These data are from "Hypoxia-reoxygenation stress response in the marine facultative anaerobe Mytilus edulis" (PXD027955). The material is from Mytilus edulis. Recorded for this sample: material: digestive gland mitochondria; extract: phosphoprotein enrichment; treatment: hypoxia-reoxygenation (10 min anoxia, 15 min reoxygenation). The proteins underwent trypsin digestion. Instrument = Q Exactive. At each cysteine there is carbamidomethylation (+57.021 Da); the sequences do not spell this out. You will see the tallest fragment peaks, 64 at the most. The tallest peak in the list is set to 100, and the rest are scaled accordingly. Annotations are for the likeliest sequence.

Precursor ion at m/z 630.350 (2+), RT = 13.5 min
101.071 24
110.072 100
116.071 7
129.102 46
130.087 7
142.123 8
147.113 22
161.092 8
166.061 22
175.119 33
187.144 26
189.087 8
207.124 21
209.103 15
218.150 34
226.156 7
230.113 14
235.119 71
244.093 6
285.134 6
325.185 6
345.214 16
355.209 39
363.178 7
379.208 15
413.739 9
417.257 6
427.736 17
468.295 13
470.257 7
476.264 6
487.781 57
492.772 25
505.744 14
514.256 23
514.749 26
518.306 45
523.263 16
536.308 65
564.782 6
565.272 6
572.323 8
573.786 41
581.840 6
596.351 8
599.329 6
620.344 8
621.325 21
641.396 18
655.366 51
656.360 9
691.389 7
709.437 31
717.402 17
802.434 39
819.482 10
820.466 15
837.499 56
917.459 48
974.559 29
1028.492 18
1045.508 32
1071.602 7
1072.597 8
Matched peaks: 147.113 is y_1+ | 218.150 is y_2+ | 355.209 is y_3+ | 468.295 is y_4+ | 596.351 is y_5+ | 709.437 is y_6+ | 837.499 is y_7+ | 974.559 is y_8+ | 487.781 is y_8++ | 1071.602 is y_9+ | 536.308 is y_9++ | 189.087 is b_2+ | 129.102 is y_1-H2O+ | 130.087 is y_1-NH3+ | 820.466 is y_7-NH3+ | 161.092 is a_2+ | 363.178 is int PHQ | 379.208 is int HQI | 476.264 is int PHQI | 717.402 is int PHQIQL | 101.071 is imm Q | 110.072 is imm H | 1072.597 is y_9+ 13C
Proposed peptide: TSPHQIQLHAK, probability 90%
Monoisotopic mass: 1258.6782 Da
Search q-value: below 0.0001
Protein: VPS13A_C (MEDL_29096, A0A8S3SEC1)
Location: 407-417
Looks chimeric with: LTQDFHTNKR/2 at m/z 630.33, with 175.119 is y_1+ | 417.257 is y_3+ | 518.306 is y_4+ | 655.366 is y_5+ | 802.434 is y_6+ | 917.459 is y_7+